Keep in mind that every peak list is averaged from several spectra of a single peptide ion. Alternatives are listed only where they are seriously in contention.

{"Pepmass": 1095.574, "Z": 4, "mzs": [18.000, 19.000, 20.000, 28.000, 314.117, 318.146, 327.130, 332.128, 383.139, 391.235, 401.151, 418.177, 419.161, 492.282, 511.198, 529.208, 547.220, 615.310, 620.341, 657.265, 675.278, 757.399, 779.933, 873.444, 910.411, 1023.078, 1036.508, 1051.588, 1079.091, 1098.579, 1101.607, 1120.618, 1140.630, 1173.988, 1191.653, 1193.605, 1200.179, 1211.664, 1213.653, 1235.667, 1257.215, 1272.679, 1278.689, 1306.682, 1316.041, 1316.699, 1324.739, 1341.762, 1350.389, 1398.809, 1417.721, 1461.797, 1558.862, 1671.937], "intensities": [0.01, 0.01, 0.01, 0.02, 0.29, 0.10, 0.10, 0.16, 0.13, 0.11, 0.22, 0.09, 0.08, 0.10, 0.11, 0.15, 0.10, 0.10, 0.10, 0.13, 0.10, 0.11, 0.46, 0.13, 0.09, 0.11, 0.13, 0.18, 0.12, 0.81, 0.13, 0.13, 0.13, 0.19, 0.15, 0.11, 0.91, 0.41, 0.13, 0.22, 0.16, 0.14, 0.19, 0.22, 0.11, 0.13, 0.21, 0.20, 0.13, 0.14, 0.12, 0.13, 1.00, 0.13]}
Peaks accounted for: y3+ (391.235), y4+ (492.282), y5+ (620.341), y6+ (757.399), y9+ (1098.579), y10+ (1211.664), y11+ (1324.739), y12+ (1461.797), y13+ (1558.862), y13++ (779.933), y14+ (1671.937), y17++ (1023.078), y18++ (1051.588), y21++ (1200.179), y24++ (1341.762), y34+++ (1235.667), b3+ (332.128), b4+ (419.161), b5+ (547.220), b6+ (675.278), y21-NH3++ (1191.653), b3-H2O+ (314.117), b4-H2O+ (401.151), b5-H2O+ (529.208), b6-H2O+ (657.265), int GPY (318.146), int MASQ (418.177), int PTVGPY (615.310)
Leading candidate: EMASQQGETMSGPLHIGLIPTVGPYLLPHIIPMLHQTFPK
Certainty: 0.90
Also possible: none found
Mods: none
Elemental formula: C200H316N50O54S3
Monoisotopic mass: 4378.2680 Da
Share of listed intensity explained: 69%
Cleavages seen: 18 of 39
Protein's organism: Escherichia coli
Order not shown by the fragments: E1-A3, G7-I16, G17-I19, P20-V22, P24-L26, P32-L34, F38-K40

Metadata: Derived from Escherichia coli. Peptides were fragmented with HCD.